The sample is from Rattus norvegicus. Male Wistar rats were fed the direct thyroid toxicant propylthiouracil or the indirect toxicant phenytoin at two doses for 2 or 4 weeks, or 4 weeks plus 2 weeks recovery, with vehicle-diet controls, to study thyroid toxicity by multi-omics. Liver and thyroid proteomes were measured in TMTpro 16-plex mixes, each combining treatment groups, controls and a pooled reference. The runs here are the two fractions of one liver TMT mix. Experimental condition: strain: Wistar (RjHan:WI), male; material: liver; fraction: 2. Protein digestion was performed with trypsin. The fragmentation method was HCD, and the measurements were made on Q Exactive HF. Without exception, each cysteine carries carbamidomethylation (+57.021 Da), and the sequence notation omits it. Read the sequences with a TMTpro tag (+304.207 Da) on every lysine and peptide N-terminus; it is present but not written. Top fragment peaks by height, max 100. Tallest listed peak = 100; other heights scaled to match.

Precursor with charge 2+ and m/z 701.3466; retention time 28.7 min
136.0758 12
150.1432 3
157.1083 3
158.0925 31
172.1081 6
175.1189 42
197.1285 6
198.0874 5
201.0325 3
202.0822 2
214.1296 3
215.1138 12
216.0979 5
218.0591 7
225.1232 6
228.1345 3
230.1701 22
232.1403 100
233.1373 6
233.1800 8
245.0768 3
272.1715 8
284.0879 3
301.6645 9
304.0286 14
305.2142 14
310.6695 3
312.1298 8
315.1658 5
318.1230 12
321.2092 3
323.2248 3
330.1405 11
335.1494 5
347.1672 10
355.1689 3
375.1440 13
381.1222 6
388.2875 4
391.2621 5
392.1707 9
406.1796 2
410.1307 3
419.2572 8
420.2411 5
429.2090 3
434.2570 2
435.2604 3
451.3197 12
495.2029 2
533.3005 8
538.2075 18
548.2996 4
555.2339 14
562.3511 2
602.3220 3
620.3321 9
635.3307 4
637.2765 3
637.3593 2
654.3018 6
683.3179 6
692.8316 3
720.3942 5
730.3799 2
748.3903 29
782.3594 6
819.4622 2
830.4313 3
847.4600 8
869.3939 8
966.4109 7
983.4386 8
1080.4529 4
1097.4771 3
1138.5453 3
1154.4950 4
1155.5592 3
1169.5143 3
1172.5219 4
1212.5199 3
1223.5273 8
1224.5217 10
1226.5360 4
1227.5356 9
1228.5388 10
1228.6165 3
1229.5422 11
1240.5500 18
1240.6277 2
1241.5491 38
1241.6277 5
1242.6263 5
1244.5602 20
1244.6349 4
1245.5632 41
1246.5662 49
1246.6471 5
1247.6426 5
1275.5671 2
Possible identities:
#1 NNSQVYGCR, 0.99
Modifications: only the fixed ones | Formula: C51[13C]7H93N17[15N]2O19S | Explained intensity: 36% | Cleavages seen: 8 of 8 | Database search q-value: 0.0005 | Source protein: Peroxisomal acyl-coenzyme A oxidase 3 (Acox3, Q63448) | Residues: 548-556 | Taxon: Rattus norvegicus | Order not fixed by the main ion series: none
Annotation: 175.1189 = y1, 335.1494 = y2, 392.1707 = y3, 555.2339 = y4, 654.3018 = y5, 782.3594 = y6, 869.3939 = y7, 983.4386 = y8, 419.2572 = b1, 533.3005 = b2, 620.3321 = b3, 748.3903 = b4, 847.4600 = b5, 157.1083 = y1-H2O, 158.0925 = y1-NH3, 318.1230 = y2-NH3, 375.1440 = y3-NH3, 538.2075 = y4-NH3, 637.2765 = y5-NH3, 966.4109 = y8-NH3, 602.3220 = b3-H2O, 730.3799 = b4-H2O, 830.4313 = b5-NH3, 391.2621 = a1, 720.3942 = a4, 819.4622 = a5, 692.8316 = precursor-NH3^2+, 312.1298 = int(NSQ-H2O), 315.1658 = int(SQV), 330.1405 = int(NSQ), 381.1222 = int(YGC), 429.2090 = int(NSQV), 136.0758 = imm Y, 305.2142 = intact tag